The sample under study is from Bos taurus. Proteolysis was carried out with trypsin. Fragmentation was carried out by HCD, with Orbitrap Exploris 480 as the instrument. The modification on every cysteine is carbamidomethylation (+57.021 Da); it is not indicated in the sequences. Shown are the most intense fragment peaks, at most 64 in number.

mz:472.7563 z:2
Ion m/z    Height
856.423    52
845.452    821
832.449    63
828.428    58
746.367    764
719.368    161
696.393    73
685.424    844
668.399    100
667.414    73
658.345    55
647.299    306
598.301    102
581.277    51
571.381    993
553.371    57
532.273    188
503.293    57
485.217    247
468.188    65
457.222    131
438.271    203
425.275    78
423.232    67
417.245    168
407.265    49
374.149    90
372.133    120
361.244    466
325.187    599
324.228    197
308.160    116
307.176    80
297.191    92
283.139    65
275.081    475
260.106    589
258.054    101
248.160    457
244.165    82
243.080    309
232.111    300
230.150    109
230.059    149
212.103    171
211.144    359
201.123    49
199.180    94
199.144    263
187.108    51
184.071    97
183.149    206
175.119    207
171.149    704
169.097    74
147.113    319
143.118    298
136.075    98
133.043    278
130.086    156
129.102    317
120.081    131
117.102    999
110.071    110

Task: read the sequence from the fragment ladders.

The precursor is at m/z 472.7563, its charge is 2+, and its neutral mass is 943.498 Da.

y-ion series, C-terminus onward, starting at 19.018 (water plus a proton):
y1 175.119: +156.101 = R
y3 417.245: +242.126 = a gap (could be E + L/I, or K + N, in either order)
y4 532.273: +115.028 = D
y5 647.299: +115.026 = D
y6 746.367: +99.068 = V
From: last y ion; to: whole peptide (MH+); difference: 198.14 = possibly V + V

That gives <198.14>VDD<242.126>R; these steps do not settle the rest.

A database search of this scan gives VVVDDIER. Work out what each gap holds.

VV weighs 198.137, for the gap of 198.14.
IE weighs 242.127, for the gap of 242.126.
Peptide mass: 943.497 Da (calculated).

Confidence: 99%
Marked peaks:
171.149,a_2+
175.119,y_1+
199.144,b_2+
417.245,y_3+
532.273,y_4+
647.299,y_5+
746.367,y_6+